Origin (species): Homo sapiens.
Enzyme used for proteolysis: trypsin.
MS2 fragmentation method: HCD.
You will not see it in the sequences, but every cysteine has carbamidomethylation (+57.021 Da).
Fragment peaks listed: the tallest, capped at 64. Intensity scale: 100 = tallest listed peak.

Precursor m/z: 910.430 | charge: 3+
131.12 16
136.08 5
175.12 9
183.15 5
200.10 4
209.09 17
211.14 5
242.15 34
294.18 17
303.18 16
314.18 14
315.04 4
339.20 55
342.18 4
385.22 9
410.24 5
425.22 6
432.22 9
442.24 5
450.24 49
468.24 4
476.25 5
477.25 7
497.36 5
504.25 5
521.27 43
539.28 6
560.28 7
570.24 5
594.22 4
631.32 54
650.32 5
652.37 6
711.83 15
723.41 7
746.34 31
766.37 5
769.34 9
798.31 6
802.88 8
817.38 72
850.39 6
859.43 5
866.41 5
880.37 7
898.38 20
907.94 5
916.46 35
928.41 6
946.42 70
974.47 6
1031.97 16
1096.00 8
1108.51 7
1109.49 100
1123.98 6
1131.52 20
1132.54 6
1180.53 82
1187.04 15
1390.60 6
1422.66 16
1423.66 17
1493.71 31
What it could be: {"[+43.0058]-AEPLQAEDDPLQAKAYEADAQEQR": 0.85, "AEPLQAEDDPLQAK[+43.0058]AYEADAQEQR": 0.10}
Modified residues: carbamylation on the N-terminus; Molecular formula: C114H177N33O45; Bonds covered: 12 of 23; Protein match: Defensin-6 (DEFA6, Q01524)
Annotation (first sequence): 136.08 (immonium Y); 175.12 (y1); 183.15 (internal PL-CO); 200.10 (internal QA); 211.14 (internal PL); 242.15 (internal LQ); 303.18 (y2); 339.20 (internal PLQ); 410.24 (internal PLQA); 432.22 (y3); 468.24 (internal EPLQ); 539.28 (internal PLQAE); 560.28 (y4); 631.32 (y5); 746.34 (y6); 766.37 (b14-H2O(2+)); 817.38 (y7); 859.43 (y15(2+)); 880.37 (b8-NH3); 907.94 (y16-H2O(2+)); 928.41 (y8-H2O); 946.42 (y8); 974.47 (y17(2+)); 1109.49 (b10); 1180.53 (y10)